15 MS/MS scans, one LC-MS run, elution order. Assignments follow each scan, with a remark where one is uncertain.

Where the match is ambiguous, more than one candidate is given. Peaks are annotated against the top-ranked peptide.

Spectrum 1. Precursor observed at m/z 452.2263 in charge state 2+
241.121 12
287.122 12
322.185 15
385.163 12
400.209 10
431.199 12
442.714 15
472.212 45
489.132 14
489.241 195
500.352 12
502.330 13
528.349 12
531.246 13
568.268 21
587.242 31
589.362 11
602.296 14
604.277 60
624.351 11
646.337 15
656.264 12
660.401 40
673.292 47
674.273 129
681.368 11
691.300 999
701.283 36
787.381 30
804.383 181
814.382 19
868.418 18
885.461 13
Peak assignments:
  489.241 y4
  604.277 y5
  691.300 y6
  804.383 y7
  472.212 y4-NH3
  587.242 y5-NH3
  673.292 y6-H2O
  674.273 y6-NH3
  624.351 b6-H2O
Candidate peptides: {"VISDAREN": "high, 99%"}
Formula: C36H62N12O15; Intensity explained: 81%; Bond coverage: 4 of 7; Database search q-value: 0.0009; Specificity: one end was not made by the enzyme

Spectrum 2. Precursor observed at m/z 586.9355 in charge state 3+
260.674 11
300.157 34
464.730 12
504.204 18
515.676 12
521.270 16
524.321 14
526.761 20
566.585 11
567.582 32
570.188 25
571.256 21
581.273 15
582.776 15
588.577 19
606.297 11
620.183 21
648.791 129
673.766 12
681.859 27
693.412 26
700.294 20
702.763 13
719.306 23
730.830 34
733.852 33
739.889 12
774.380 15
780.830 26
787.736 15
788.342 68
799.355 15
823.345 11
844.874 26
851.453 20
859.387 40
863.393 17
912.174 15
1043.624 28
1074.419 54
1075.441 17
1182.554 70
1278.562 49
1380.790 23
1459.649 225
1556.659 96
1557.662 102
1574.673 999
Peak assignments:
  693.412 y6
  526.761 y9²⁺
  648.791 y11²⁺
  1459.649 y12
  1574.673 y13
  300.157 b3
  582.776 y10-NH3²⁺
  1278.562 y11-H2O
  1556.659 y13-H2O
  1557.662 y13-NH3
Candidate peptides: {"AIDYDEDEDGRPKVH": "low, 45%"}

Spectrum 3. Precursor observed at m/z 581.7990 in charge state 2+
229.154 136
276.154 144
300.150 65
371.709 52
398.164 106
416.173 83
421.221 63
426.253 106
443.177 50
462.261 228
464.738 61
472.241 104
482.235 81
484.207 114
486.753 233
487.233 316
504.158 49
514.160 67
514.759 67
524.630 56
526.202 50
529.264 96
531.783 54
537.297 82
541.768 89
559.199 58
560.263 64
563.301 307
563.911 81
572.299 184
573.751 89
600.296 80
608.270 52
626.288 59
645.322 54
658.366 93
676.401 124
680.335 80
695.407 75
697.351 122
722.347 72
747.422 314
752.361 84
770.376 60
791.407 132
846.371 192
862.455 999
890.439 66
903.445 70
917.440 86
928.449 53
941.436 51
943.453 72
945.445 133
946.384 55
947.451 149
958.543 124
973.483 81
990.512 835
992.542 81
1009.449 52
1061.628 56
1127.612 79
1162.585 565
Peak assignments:
  276.154 y2
  462.261 y4
  563.301 y5
  676.401 y6
  747.422 y7
  862.455 y8
  990.512 y9
  416.173 b4
  600.296 b6
  658.366 y6-H2O
  973.483 y9-NH3
  486.753 y9-H2O²⁺
  398.164 b4-H2O
  770.376 b8-H2O
  572.299 a6
  1162.585 precursor
Candidate peptides: {"TAQDALTSVKE": "high, 99%"}
Formula: C48H83N13O20; Intensity explained: 52%; Bond coverage: 7 of 10; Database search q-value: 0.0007; Specificity: one end was not made by the enzyme

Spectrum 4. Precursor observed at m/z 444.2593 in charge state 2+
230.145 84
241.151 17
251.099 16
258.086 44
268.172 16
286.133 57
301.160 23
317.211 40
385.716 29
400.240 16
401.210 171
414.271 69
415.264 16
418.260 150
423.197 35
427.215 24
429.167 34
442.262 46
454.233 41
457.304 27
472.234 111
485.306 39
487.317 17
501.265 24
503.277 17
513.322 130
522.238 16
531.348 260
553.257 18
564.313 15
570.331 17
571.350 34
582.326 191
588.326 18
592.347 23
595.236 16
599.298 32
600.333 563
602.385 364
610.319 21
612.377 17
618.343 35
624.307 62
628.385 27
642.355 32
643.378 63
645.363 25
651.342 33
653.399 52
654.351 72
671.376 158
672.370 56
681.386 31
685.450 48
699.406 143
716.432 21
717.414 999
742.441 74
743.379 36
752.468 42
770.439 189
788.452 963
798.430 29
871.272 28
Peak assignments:
  418.260 y4
  531.348 y5
  602.385 y6
  717.414 y7
  788.452 y8
  699.406 b7
  770.439 b8
  681.386 b7-H2O
  742.441 a8
  414.271 int ALTK
Candidate peptides: {"VADALTKAV": "high, 99%"}
Formula: C39H70N10O13; Intensity explained: 53%; Bond coverage: 7 of 8; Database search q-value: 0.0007; Specificity: one end was not made by the enzyme

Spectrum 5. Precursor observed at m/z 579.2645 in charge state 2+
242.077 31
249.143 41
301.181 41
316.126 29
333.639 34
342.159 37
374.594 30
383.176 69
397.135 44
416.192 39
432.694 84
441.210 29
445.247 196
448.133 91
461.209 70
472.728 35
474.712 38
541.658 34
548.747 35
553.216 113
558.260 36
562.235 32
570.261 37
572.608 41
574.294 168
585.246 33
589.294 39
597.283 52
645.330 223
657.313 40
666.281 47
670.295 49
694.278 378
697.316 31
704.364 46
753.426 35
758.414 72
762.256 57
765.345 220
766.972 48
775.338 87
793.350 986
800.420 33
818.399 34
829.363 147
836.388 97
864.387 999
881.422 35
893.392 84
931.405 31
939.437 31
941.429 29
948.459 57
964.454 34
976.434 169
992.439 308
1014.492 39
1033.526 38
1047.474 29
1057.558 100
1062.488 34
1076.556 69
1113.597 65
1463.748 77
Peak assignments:
  416.192 b4
  694.278 b6
  793.350 b7
  864.387 b8
  432.694 b8²⁺
  992.439 b9
  881.422 y7-NH3
  441.210 y7-NH3²⁺
  242.077 b3-H2O
  775.338 b7-H2O
  666.281 a6
  836.388 a8
  964.454 a9
  570.261 precursor-H2O²⁺
Candidate peptides: {"DSGRDYVAQF": "fairly high, 95%"}
Formula: C50H72N14O18; Intensity explained: 50%; Bond coverage: 5 of 9; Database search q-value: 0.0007; Specificity: one end was not made by the enzyme

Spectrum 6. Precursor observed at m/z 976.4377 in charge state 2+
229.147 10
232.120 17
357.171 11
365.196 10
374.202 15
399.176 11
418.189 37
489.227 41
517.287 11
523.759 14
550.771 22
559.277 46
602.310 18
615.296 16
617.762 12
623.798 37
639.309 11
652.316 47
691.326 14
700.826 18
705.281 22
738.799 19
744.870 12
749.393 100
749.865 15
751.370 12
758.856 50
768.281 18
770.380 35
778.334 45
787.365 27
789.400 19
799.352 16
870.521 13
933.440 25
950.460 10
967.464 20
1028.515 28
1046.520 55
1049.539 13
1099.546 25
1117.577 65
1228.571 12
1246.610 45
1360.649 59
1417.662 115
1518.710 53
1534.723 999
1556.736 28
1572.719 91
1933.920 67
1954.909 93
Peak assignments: no assignments
Candidate peptides: unidentified

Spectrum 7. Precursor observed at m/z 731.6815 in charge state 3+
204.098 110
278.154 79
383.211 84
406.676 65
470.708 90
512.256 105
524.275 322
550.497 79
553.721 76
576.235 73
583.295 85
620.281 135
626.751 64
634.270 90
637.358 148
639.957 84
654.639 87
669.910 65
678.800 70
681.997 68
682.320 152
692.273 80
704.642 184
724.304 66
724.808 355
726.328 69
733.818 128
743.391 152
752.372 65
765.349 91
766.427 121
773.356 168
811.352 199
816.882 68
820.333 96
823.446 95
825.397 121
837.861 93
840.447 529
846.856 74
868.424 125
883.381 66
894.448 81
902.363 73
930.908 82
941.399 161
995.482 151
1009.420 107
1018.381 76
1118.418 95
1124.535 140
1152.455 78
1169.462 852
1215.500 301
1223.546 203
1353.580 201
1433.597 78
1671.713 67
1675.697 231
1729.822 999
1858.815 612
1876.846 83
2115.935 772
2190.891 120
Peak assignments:
  204.098 y2
  743.391 y7
  840.447 y8
  995.482 b10
  1124.535 b11
  1353.580 b13
  1876.846 b18
  1433.597 b14-NH3
  1729.822 b17-H2O
  1858.815 b18-H2O
  524.275 int PPTVE
  637.358 int PPTVEL
Candidate peptides: {"ALPPNTSNAEENDPPTVELQG": "fairly high, 90%"}
Formula: C92H145N25O37; Intensity explained: 33%; Bond coverage: 6 of 20; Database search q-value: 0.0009; Specificity: one end was not made by the enzyme

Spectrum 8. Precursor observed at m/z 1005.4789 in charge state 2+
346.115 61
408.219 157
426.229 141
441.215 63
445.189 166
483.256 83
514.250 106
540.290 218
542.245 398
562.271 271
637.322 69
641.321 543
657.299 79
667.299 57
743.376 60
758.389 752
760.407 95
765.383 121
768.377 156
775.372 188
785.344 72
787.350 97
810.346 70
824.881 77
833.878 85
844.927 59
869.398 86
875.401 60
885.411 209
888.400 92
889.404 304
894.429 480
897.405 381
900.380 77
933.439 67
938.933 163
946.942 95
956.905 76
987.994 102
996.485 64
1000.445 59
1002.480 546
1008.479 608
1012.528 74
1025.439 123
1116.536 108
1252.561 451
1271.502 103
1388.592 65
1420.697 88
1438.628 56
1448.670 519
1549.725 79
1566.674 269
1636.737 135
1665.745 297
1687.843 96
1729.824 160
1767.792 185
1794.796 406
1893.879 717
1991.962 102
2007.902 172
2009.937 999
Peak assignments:
  562.271 y5
  758.389 y7
  1002.480 y9
  1116.536 y10
  426.229 b5
  483.256 b6
  637.322 b8
  765.383 b9
  894.429 b10
  1008.479 b11
  1252.561 b13
  1448.670 b15
  1549.725 b16
  408.219 b5-H2O
  996.485 precursor-H2O²⁺
  2009.937 precursor
  441.215 int PM(+15.99)PV
  445.189 int VTDE
  542.245 int PVTDE
Candidate peptides: {"AGVPTGGPQENPM(+15.99)PVTDEVV": "medium, 75%", "AGVPTGGPQENP(+15.99)MPVTDEVV": "very low, 10%"}

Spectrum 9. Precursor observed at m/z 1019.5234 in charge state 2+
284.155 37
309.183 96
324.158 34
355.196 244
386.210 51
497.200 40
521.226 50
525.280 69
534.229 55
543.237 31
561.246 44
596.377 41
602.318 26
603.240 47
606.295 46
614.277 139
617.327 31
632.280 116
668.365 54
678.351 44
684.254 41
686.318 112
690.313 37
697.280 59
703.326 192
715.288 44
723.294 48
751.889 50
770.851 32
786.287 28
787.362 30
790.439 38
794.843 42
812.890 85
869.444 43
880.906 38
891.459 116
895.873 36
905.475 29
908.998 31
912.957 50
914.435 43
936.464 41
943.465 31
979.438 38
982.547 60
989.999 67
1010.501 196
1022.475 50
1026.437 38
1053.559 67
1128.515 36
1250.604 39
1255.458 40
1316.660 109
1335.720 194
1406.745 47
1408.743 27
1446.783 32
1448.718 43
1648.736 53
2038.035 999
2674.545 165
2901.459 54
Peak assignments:
  355.196 y4
  596.377 y6
  1335.720 y13
  668.365 y13²⁺
  1406.745 y14
  632.280 b7
  703.326 b8
  614.277 b7-H2O
  1010.501 precursor-H2O²⁺
  2038.035 precursor
  324.158 int PPE
Candidate peptides: {"SAASSEVAPPETDISKLPPAA": "low, 60%"}

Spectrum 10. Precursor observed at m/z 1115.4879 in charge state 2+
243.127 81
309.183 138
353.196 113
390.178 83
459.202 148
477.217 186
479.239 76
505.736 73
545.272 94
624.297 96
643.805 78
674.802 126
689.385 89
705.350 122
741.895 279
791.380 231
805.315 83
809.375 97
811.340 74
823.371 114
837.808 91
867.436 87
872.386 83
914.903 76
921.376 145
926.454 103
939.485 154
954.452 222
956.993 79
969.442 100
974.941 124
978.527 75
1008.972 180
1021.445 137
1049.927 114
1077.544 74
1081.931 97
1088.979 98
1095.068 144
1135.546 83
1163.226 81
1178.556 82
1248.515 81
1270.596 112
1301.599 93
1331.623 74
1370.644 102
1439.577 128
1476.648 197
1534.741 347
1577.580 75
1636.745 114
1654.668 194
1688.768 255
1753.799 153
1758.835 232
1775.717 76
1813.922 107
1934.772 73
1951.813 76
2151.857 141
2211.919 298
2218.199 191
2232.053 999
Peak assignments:
  477.217 y4
  791.380 y7
  1439.577 b13
  1654.668 b15
  459.202 y4-H2O
  1951.813 b18-H2O
Candidate peptides: {"GDFSNANNNDNIYSQVSEEL": "low, 60%"}

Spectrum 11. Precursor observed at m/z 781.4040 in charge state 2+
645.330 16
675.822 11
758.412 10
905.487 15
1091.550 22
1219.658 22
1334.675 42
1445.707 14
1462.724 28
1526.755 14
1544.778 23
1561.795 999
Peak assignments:
  645.330 y7
  758.412 y8
  905.487 y9
  1091.550 y11
  1219.658 y12
  1334.675 y13
  1462.724 y14
  1445.707 y14-NH3
  1561.795 precursor
Candidate peptides: {"VQDKGEFLAEGGGVR": "fairly high, 90%"}
Formula: C67H108N20O23; Intensity explained: 96%; Bond coverage: 7 of 14; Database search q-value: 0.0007; Specificity: one end was not made by the enzyme

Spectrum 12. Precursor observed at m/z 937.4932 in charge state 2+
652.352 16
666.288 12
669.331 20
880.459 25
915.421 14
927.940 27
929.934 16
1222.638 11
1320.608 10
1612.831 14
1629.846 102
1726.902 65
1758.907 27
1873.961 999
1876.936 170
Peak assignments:
  1222.638 y11
  1629.846 y15
  1726.902 y16
  652.352 b6
  1758.907 b16
  1612.831 y15-NH3
  1873.961 precursor
Candidate peptides: {"FPPPNVPGPRFPPPNFP": "fairly high, 90%"}
Formula: C93H128N22O20; Intensity explained: 81%; Bond coverage: 4 of 16; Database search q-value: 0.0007; Specificity: one end was not made by the enzyme

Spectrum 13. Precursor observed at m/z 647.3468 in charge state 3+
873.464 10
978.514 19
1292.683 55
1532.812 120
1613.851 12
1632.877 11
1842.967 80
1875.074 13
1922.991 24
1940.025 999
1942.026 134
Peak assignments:
  978.514 y9
  1532.812 y14
  873.464 y16²⁺
  1842.967 y17
  1940.025 precursor
Candidate peptides: {"PPNVPGPRFPPPNFPGPR": "low, 60%"}

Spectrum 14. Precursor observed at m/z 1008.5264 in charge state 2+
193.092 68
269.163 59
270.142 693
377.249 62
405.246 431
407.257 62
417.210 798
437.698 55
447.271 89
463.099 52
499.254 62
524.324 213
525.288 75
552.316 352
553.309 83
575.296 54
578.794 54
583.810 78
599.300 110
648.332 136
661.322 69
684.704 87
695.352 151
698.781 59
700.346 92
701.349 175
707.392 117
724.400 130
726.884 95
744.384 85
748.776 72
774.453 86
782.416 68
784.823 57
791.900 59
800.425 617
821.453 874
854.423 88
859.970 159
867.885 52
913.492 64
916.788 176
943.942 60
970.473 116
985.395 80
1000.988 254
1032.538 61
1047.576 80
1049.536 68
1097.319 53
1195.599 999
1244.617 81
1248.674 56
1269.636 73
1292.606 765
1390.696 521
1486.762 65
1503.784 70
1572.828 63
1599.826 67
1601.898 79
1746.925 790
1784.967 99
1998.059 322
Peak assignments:
  270.142 y3
  417.210 y4
  724.400 y7
  821.453 y8
  700.346 b6
  854.423 b8
  1195.599 b11
  1486.762 b14
  1599.826 b15
  1746.925 b16
  405.246 int PPPI
  552.316 int PPPIF
Candidate peptides: {"FPPPNFPGPPFPPPIFPGP": "fairly high, 90%"}
Formula: C105H138N20O21; Intensity explained: 45%; Bond coverage: 7 of 18; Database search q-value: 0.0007; Specificity: one end was not made by the enzyme

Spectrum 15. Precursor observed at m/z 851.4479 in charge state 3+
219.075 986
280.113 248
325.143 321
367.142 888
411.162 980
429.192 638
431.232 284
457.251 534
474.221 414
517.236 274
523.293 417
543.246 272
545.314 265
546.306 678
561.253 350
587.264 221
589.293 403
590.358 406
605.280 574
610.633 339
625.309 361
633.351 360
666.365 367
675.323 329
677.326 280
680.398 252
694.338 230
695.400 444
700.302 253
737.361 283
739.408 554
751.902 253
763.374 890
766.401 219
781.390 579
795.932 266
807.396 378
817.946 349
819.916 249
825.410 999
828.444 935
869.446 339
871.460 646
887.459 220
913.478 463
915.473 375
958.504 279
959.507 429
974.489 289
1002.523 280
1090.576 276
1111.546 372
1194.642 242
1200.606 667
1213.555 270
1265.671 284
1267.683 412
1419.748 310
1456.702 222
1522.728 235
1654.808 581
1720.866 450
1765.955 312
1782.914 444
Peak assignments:
  887.459 y15²⁺
  828.444 b15²⁺
Candidate peptides: {"GHQRVVTLAQHISEVITQDYTR isolated at M+1": "low, 50%"}

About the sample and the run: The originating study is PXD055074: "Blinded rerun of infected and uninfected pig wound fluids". Source species: Sus scrofa domesticus. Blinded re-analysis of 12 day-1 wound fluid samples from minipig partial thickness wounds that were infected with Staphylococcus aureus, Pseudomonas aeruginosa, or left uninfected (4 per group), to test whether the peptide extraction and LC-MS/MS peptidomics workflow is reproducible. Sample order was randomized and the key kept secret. Experimental condition: material: wound fluid from dressing; time: 24 hours post infection (day 1); extract: endogenous peptides (30 kDa filtrate). Protease: trypsin. Source instrument: timsTOF HT.